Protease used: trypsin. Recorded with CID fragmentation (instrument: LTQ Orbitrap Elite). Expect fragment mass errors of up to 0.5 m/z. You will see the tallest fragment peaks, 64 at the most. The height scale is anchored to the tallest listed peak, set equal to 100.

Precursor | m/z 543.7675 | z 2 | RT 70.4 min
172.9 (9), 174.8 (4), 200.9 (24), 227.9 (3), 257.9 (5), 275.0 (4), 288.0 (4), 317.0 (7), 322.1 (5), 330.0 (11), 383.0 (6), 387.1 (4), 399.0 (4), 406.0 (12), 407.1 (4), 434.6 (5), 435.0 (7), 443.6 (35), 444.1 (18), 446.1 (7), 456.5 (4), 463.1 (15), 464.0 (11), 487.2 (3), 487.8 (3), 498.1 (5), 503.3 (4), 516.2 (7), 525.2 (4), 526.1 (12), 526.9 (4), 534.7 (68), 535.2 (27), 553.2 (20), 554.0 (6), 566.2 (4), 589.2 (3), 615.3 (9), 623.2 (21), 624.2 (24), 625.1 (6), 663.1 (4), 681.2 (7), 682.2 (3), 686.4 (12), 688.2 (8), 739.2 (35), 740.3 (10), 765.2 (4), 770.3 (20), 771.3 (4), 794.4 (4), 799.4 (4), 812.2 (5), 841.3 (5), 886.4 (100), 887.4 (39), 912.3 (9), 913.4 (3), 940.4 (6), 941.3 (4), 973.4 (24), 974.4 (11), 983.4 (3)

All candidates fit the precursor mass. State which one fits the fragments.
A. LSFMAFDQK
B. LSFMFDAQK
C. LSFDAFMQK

C - LSFDAFMQK.

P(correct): 99%
Peak annotations: {"a(2)": 172.9, "y(2)": 275.0, "b(3)-18": 330.0, "y(3)": 406.0, "y(3) 13C": 407.1, "y(7)^2": 443.6, "b(4)": 463.1, "y(8)^2": 487.2, "b(5)-18": 516.2, "prec-18^2": 534.7, "y(4)": 553.2, "y(4) 13C": 554.0, "y(5)": 624.2, "y(5) 13C": 625.1, "b(6)-18": 663.1, "b(6)": 681.2, "b(6) 13C": 682.2, "y(6)": 739.2, "y(6) 13C": 740.3, "b(7)": 812.2, "y(7)": 886.4, "y(7) 13C": 887.4, "a(8)": 912.3, "b(8)": 940.4, "b(8) 13C": 941.3, "y(8)": 973.4, "y(8) 13C": 974.4}